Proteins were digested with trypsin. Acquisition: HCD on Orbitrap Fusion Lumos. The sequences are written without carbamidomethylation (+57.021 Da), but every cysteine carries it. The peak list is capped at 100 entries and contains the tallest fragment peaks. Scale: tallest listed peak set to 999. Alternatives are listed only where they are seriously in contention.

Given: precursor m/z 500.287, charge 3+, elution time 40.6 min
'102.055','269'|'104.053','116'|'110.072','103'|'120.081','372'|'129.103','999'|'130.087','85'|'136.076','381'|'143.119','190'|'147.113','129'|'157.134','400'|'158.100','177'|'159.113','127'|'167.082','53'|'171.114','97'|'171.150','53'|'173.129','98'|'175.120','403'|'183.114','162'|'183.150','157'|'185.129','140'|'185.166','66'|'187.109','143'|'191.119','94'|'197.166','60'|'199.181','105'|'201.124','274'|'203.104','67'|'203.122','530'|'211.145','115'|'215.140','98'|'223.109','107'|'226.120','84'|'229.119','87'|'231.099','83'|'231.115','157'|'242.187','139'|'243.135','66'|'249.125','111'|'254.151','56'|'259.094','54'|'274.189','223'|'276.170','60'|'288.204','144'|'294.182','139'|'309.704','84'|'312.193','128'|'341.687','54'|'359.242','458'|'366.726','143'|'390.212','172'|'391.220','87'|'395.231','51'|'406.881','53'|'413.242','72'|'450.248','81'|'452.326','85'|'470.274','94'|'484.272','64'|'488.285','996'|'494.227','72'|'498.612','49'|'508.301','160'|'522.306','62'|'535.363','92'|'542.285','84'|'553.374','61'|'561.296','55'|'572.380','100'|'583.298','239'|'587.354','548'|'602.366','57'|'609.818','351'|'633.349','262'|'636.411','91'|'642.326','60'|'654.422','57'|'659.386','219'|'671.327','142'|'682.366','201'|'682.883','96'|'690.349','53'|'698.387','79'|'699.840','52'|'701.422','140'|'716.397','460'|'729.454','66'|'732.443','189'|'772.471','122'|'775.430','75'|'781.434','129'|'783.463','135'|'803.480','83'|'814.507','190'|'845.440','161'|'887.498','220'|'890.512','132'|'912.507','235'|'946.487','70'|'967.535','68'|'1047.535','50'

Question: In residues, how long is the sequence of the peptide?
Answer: 13 residues long.

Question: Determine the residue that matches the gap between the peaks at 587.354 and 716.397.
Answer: The difference is 129.043, which corresponds to glutamate (E), residue mass 129.043.

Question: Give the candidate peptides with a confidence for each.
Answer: KIPLTTEEVEALR [99%]

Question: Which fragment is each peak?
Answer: 102.055 = imm(E), 175.120 = y1, 242.187 = b2, 288.204 = y2, 294.182 = y5++, 312.193 = int. PLT, 359.242 = y3, 413.242 = int. PLTT, 452.326 = b4, 470.274 = y4-H2O, 488.285 = y4, 535.363 = b5-H2O, 542.285 = int. PLTTE, 553.374 = b5, 587.354 = y5, 636.411 = b6-H2O, 654.422 = b6, 671.327 = int. PLTTEE, 698.387 = y6-H2O, 716.397 = y6, 783.463 = b7, 845.440 = y7, 912.507 = b8, 946.487 = y8, 1047.535 = y9

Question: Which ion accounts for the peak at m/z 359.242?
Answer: The peak at m/z 359.242 is the ion y3, which here means the last 3 residues (ALR), charge 1+.

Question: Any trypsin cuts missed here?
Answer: Yes; the enzyme missed 1, after K1.

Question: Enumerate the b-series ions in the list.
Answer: b2, b4, b5, b6, b7 and b8.